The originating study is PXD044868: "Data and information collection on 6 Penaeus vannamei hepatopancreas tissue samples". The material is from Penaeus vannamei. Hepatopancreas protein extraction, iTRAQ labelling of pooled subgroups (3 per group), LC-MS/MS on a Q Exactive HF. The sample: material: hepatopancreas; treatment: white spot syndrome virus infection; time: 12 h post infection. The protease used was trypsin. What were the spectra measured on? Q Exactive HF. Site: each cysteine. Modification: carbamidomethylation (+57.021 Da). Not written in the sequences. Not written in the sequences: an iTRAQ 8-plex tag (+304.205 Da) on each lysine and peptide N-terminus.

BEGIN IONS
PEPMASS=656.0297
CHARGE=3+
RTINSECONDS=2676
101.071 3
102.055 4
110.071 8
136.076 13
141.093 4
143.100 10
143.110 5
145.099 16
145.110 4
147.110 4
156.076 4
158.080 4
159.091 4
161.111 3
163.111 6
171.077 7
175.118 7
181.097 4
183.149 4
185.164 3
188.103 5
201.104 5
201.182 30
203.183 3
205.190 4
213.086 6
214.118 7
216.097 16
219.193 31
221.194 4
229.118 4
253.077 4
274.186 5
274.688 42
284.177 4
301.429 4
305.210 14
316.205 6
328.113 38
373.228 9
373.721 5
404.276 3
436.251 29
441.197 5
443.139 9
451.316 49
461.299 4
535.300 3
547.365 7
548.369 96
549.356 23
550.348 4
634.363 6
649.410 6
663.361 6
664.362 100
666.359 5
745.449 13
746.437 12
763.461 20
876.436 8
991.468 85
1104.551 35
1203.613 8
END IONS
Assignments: y1 = 451.316 | y2 = 548.369 | y2++ = 274.688 | y3 = 649.410 | y4 = 763.461 | b1 = 436.251 | b3 = 664.362 | b5 = 876.436 | b6 = 991.468 | b7 = 1104.551 | b8 = 1203.613 | y3-H2O++ = 316.205 | y4-H2O = 745.449 | y4-NH3 = 746.437 | y4-H2O++ = 373.228 | y4-NH3++ = 373.721 | internal NT-CO = 188.103 | internal DP = 213.086 | internal VN = 214.118 | internal NT = 216.097 | internal LD = 229.118 | internal DPD = 328.113 | internal LDPD = 441.197 | internal DPDD = 443.139 | intact tag = 305.210
Leading candidate: MLDPDDLVNTPK, probability 99%
Modifications: only the fixed ones
Calculated mass: 1965.0702 Da
Precursor mass error: -1.5 ppm
Matched intensity: 70%
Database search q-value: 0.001
Source protein: Putative alpha-actinin, sarcomeric isoform X2 (C7M84_004825, A0A423TJG5)
Protein's organism: Penaeus vannamei
Neutral mass: 1965.067 Da
Residues the ladder does not order: L2-D3, P4-D5